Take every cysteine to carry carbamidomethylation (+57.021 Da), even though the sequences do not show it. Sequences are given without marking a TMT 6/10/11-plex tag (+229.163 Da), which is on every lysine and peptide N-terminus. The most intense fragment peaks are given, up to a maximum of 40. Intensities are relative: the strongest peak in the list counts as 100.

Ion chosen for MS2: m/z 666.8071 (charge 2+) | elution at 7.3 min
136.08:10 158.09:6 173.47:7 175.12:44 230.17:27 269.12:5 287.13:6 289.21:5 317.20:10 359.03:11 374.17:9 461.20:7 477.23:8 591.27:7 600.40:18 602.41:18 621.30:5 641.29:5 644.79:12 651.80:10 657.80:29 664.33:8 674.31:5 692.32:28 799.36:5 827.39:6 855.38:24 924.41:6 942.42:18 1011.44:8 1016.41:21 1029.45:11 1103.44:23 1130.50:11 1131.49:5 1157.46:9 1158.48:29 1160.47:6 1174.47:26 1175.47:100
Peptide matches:
- SCGGTYSSER (prob. 0.99)
Monoisotopic mass: 1331.5979 Da; Backbone bonds with an ion: 9 of 9; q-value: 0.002; From protein: Glucanase (CTHT_0031000, G0S477); Precursor neutral mass: 1331.600 Da; Order taken from the database: none
Interpreted peaks:
175.12	y(1)
1158.48	b(9)
657.80	precursor-H2O(2+)
692.32	b(5)
230.17	cleaved tag
855.38	b(6)
1016.41	y(9)
942.42	b(7)
1130.50	a(9)
1029.45	b(8)
317.20	b(1)
136.08	immonium Y
374.17	y(3)-NH3
477.23	b(2)
664.33	a(5)
1011.44	b(8)-H2O
461.20	y(4)-NH3
591.27	b(4)
158.09	y(1)-NH3
827.39	a(6)
924.41	b(7)-H2O
287.13	y(2)-NH3
641.29	y(5)
674.31	b(5)-H2O
289.21	a(1)
799.36	y(7)

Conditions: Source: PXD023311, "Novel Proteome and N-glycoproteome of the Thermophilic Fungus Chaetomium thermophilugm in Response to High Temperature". Source organism: Thermochaetoides thermophila. The sample: strain: CGMCC 3.17990; material: mycelium; medium: CCM medium; time: 3 days growth; temperature: 30, 50 and 55 °C mixed in one TMT set; fraction: 12. The enzyme used for digestion was trypsin. The measurements used Q Exactive Plus as the mass spectrometer and HCD for fragmentation.